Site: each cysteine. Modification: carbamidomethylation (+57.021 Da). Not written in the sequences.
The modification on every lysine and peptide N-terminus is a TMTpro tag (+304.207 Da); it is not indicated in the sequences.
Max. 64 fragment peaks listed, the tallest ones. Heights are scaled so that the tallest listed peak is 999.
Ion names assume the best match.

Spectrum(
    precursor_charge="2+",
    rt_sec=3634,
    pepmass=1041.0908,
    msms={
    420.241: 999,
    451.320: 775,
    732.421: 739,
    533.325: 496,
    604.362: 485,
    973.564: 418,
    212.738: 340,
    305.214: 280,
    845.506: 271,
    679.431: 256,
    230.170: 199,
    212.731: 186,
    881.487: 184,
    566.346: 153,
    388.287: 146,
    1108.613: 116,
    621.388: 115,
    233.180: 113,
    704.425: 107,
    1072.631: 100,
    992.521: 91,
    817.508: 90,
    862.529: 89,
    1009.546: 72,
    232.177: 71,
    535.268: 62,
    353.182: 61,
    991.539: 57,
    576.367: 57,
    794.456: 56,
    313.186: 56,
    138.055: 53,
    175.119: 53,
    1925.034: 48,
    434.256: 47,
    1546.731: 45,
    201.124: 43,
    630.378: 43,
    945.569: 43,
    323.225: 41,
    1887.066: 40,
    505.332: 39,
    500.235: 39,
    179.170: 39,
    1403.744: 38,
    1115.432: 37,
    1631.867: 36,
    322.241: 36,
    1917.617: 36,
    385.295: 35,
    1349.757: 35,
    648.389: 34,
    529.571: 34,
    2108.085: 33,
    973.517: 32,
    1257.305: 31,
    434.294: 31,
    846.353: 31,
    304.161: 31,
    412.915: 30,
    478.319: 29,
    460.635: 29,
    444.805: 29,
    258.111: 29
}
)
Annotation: 420.24 is b1 | 451.32 is y1 | 732.42 is b4 | 533.33 is b2 | 604.36 is b3 | 973.56 is b6 | 305.21 is tag ion | 845.51 is b5 | 679.43 is y3 | 881.49 is y5 | 566.35 is y2 | 1108.61 is y7 | 704.43 is a4 | 1072.63 is b7 | 992.52 is y6-NH3 | 817.51 is a5 | 1009.55 is y6 | 991.54 is y6-H2O | 576.37 is a3 | 794.46 is y4 | 313.19 is internal-LAQ | 945.57 is a6 | 505.33 is a2 | 1349.76 is y9 | 434.29 is y1-NH3
Call: DLAQLQVQSDLDK (confidence 99%)
Modifications: only the fixed ones | Formula: C78[13C]14H155N19[15N]4O30 | Calculated mass: 2080.1661 Da | Precursor mass error: +0.4 ppm | Intensity explained: 71% | Backbone bonds with an ion: 12 of 12 | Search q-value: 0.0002 | Residues the ladder does not order: none

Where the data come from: Material from Rattus norvegicus was analysed. The enzyme used for digestion was trypsin. Recorded with HCD fragmentation (instrument: Orbitrap Fusion).